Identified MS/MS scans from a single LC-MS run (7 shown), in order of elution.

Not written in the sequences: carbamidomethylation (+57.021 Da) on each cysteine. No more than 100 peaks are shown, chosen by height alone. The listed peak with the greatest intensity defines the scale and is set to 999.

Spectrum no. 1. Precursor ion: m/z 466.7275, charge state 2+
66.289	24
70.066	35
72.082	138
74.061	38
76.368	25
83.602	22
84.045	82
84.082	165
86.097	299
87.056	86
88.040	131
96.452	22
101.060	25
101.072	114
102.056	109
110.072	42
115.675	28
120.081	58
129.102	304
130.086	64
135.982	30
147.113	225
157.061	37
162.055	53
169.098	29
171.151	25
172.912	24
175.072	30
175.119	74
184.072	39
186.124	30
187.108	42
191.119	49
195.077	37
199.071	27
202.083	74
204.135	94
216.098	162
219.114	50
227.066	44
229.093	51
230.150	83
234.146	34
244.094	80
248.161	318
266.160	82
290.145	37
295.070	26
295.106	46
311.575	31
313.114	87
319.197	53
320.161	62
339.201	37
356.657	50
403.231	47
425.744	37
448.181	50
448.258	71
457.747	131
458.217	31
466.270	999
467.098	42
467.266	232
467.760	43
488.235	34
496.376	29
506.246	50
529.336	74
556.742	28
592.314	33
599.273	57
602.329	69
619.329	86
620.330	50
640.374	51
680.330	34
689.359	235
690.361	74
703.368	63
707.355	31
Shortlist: {"NESAQIDR": "high"}
Modifications: none
Formula: C36H61N13O16
Cleavages seen: 5 of 7
From protein: Nucleolar protein NET1 (NET1, P47035)
Labelled peaks:
mz,ion
175.12,y1
290.15,y2
403.23,y3
602.33,y5
689.36,y6
244.09,b2
227.07,b2-17
313.11,b3-18
87.06,a1
216.10,a2
458.22,precursor-17^2+
84.05,immonium E-18
86.10,immonium L/I
88.04,immonium D
101.07,immonium Q
102.06,immonium E
690.36,y6 isotope

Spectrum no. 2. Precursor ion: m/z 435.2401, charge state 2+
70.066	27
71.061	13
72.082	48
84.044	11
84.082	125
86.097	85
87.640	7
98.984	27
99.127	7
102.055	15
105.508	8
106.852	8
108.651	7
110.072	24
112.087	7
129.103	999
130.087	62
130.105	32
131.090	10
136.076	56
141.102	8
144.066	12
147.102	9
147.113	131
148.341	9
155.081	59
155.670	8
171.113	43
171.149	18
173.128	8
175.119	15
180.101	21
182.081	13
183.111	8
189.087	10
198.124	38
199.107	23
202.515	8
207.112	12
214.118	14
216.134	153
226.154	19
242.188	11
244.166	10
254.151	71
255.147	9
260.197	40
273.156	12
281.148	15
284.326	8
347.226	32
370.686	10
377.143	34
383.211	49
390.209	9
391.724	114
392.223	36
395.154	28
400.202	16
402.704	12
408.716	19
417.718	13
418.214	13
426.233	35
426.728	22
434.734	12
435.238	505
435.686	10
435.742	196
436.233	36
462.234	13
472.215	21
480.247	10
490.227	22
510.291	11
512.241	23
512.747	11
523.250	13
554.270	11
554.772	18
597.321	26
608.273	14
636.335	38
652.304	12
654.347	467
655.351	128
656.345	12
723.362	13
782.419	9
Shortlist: {"SKGSYSLK": "high"}
Modifications: none
Formula: C38H64N10O13
Cleavages seen: 7 of 7
From protein: 5'-3' exoribonuclease 1 (XRN1, P22147)
Labelled peaks:
mz,ion
147.11,y1
260.20,y2
347.23,y3
510.29,y4
597.32,y5
654.35,y6
391.72,y7^2+
216.13,b2
273.16,b3
523.25,b5
723.36,b7
129.10,y1-18
130.09,y1-17
242.19,y2-18
636.34,y6-18
383.21,y7-17^2+
198.12,b2-18
199.11,b2-17
255.15,b3-18
426.23,precursor-18^2+
426.73,precursor-17^2+
435.24,precursor^2+
395.15,GSYS internal
84.08,immonium K-17
86.10,immonium L/I
136.08,immonium Y
130.11,y1-18 isotope
131.09,y1-17 isotope
392.22,y7^2+ isotope
435.74,precursor^2+ isotope
655.35,y6 isotope

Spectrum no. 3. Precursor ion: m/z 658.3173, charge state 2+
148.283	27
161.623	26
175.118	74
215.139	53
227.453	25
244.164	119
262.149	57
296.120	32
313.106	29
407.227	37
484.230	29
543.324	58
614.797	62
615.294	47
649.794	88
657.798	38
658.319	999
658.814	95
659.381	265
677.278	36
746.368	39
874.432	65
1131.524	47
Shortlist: {"SPEQQQENLSR": "high"}
Modifications: none
Formula: C52H86N18O22
Cleavages seen: 6 of 10
From protein: Protein TAX4 (TAX4, P47030)
Labelled peaks:
mz,ion
175.12,y1
262.15,y2
746.37,y6
874.43,y7
1131.52,y9
614.80,y10^2+
296.12,b3-18
649.79,precursor-17^2+
615.29,y10^2+ isotope

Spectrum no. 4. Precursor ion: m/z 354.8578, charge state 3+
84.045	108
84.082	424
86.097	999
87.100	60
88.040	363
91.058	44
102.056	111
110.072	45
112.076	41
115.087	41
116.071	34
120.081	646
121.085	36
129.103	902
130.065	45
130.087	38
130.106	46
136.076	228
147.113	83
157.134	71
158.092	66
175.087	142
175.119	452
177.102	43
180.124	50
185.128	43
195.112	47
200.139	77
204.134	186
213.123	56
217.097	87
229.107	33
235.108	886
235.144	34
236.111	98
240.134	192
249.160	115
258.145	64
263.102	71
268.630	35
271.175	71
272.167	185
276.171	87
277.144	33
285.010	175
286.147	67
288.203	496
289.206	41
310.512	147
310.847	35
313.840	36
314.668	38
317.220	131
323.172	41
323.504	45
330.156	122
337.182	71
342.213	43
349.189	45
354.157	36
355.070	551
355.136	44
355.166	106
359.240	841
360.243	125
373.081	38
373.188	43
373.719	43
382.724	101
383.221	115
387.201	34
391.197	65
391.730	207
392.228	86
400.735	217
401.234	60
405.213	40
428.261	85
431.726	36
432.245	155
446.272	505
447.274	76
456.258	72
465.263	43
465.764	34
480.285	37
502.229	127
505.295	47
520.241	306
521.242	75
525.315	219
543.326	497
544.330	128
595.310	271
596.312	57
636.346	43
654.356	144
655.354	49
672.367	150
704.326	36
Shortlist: {"DFKEPSAIR": "high"}
Modifications: none
Formula: C47H75N13O15
Cleavages seen: 7 of 8
From protein: tRNA pseudouridine synthase 1 (PUS1, Q12211)
Labelled peaks:
mz,ion
175.12,y1
288.20,y2
359.24,y3
180.12,y3^2+
446.27,y4
543.33,y5
272.17,y5^2+
672.37,y6
400.74,y7^2+
263.10,b2
391.20,b3
520.24,b4
704.33,b6
158.09,y1-17
271.18,y2-17
342.21,y3-17
428.26,y4-18
525.32,y5-18
654.36,y6-18
391.73,y7-18^2+
465.26,y8-18^2+
373.19,b3-18
502.23,b4-18
88.04,a1
235.11,a2
157.13,AI-28 internal
185.13,AI internal
240.13,KE-18 internal
258.15,KE internal
276.17,FK internal
387.20,FKE-18 internal
405.21,FKE internal
84.05,immonium E-18
84.08,immonium K-17
86.10,immonium L/I
102.06,immonium E
120.08,immonium F
87.10,immonium L/I isotope
121.09,immonium F isotope
236.11,a2 isotope
289.21,y2 isotope
360.24,y3 isotope
401.23,y7^2+ isotope
447.27,y4 isotope
465.76,y8-18^2+ isotope
521.24,b4 isotope
544.33,y5 isotope
655.35,y6-18 isotope

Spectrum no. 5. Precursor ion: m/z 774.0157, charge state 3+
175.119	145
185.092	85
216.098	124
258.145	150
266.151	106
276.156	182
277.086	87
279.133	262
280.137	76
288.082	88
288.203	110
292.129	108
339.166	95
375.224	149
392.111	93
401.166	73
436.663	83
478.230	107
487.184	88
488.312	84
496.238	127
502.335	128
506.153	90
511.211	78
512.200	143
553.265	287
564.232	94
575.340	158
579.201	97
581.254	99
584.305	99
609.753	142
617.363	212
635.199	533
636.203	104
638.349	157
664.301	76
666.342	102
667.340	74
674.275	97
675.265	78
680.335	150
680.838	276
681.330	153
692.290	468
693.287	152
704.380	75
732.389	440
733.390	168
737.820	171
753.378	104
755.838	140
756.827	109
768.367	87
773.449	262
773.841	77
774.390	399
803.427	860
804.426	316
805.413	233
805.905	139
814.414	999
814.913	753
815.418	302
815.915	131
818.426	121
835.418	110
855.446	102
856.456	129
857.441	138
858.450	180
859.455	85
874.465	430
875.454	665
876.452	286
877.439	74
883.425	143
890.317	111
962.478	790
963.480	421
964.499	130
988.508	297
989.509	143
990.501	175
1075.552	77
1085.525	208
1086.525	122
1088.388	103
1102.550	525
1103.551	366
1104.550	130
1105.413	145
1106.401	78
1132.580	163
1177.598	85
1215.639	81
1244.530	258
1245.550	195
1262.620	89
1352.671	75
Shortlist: {"M(+15.99)EDNEPSATNINNAADDTILR": "high"}
Modifications: oxidation on M1
Formula: C92H150N28O40S
Cleavages seen: 15 of 20
From protein: Tyrosine-protein phosphatase CDC14 (CDC14, Q00684)
Labelled peaks:
mz,ion
175.12,y1
288.20,y2
502.34,y4
617.36,y5
732.39,y6
803.43,y7
874.47,y8
988.51,y9
1102.55,y10
1215.64,y11
277.09,b2
392.11,b3
506.15,b4
635.20,b5
890.32,b8
1105.41,b10
856.46,y8-18
857.44,y8-17
1085.53,y10-17
1088.39,b10-17
584.31,PSATNI internal
636.20,b5 isotope
733.39,y6 isotope
804.43,y7 isotope
989.51,y9 isotope
1086.53,y10-17 isotope
1103.55,y10 isotope
1104.55,y10 2nd isotope

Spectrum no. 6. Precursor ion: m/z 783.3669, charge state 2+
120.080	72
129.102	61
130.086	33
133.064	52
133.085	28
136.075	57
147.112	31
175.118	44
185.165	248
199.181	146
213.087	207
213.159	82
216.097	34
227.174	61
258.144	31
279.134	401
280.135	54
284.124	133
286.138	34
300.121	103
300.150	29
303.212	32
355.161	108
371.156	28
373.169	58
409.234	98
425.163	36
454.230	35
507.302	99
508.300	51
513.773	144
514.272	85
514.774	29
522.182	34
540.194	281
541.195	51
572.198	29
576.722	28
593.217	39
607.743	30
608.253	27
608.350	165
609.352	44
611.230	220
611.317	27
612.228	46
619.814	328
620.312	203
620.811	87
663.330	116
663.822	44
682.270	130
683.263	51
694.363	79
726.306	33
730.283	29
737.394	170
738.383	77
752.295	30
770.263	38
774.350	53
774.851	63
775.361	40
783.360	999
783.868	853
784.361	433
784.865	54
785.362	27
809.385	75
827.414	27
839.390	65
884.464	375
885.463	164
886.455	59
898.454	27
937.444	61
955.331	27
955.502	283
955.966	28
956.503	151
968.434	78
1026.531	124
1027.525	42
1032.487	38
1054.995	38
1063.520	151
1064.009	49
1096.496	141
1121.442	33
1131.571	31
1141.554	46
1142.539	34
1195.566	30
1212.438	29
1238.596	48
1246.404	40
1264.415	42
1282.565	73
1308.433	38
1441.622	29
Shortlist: {"(-17.03)-QESPDAAFETGFRK": "high"}
Modifications: cyclisation to pyroglutamate on the N-terminus
Formula: C69H100N18O24
Cleavages seen: 11 of 13
From protein: RNA polymerase-associated protein LEO1 (LEO1, P38439)
Labelled peaks:
mz,ion
147.11,y1
303.21,y2
507.30,y4
608.35,y5
737.39,y6
884.46,y7
955.50,y8
1026.53,y9
513.77,y9^2+
1141.55,y10
1238.60,y11
619.81,y11^2+
663.33,y12^2+
425.16,b4
540.19,b5
611.23,b6
682.27,b7
129.10,y1-18
130.09,y1-17
522.18,b5-18
593.22,b6-18
213.09,a2
300.12,a3
774.35,precursor-18^2+
774.85,precursor-17^2+
783.36,precursor^2+
284.12,PDA internal
355.16,PDAA internal
371.16,SPDA internal
120.08,immonium F
508.30,y4 isotope
514.27,y9^2+ isotope
514.77,y9^2+ 2nd isotope
541.20,b5 isotope
609.35,y5 isotope
612.23,b6 isotope
620.31,y11^2+ isotope
620.81,y11^2+ 2nd isotope
783.87,precursor^2+ isotope
885.46,y7 isotope
956.50,y8 isotope
1027.53,y9 isotope

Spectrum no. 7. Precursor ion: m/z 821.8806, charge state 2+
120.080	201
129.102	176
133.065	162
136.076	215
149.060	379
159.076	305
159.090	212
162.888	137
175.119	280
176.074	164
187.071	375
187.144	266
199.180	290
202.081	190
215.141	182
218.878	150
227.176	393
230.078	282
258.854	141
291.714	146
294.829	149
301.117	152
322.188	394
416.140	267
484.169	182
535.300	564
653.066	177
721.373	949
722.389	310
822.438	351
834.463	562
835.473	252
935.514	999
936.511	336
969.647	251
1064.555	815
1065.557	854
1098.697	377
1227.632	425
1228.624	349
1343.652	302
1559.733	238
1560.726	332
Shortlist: {"GENDYETLWNVFR": "high"}
Modifications: none
Formula: C74H103N19O24
Cleavages seen: 10 of 12
From protein: Importin beta-like protein KAP122 (KAP122, P32767)
Labelled peaks:
mz,ion
175.12,y1
322.19,y2
535.30,y4
721.37,y5
834.46,y6
935.51,y7
1064.56,y8
1227.63,y9
187.07,b2
301.12,b3
416.14,b4
159.08,a2
187.14,TL-28 internal
202.08,ND-28 internal
215.14,TL internal
230.08,ND internal
120.08,immonium F
136.08,immonium Y
159.09,immonium W
835.47,y6 isotope
936.51,y7 isotope
1065.56,y8 isotope
1228.62,y9 isotope

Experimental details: organism=Saccharomyces cerevisiae. Digest: trypsin. Recorded with HCD fragmentation (instrument: Q Exactive).